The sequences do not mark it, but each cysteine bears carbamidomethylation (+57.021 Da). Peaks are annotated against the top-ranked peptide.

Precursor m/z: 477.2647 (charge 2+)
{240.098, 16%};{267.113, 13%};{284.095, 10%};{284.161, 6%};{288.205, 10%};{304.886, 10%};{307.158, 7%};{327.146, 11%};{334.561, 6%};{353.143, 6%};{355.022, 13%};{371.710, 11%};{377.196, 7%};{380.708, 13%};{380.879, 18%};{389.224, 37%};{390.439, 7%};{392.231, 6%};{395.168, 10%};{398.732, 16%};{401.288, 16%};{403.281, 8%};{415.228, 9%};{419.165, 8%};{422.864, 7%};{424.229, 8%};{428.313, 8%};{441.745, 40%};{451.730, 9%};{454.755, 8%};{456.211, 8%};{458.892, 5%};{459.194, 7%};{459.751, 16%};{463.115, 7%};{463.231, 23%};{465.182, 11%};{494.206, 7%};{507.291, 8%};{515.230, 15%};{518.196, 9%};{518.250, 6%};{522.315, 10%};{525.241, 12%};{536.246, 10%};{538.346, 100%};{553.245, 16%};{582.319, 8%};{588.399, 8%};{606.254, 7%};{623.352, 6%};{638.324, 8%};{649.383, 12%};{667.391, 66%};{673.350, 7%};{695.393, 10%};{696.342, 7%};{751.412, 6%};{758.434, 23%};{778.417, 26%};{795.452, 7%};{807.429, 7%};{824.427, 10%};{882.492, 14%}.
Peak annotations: 288.205 (y2), 389.224 (y6-H2O++), 395.168 (int. QEH), 401.288 (y3), 441.745 (y7++), 525.241 (a5), 538.346 (y4), 553.245 (b5), 649.383 (y5-H2O), 667.391 (y5), 778.417 (y6-NH3), 795.452 (y6), 882.492 (y7)
Potential peptides:
1. ASQEHLLR - 99%
Modifications: none | Chemical formula: C40H68N14O13 | Calculated monoisotopic mass: 952.5090 Da | Matched intensity: 43% | Bonds covered: 6 of 7 | Order taken from the database: L7-R8

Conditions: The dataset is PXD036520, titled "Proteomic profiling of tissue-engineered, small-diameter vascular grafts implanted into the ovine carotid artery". Biological source: Ovis aries. The protein sample was treated with trypsin for digestion. The mass spectrometer used for acquisition was timsTOF Pro.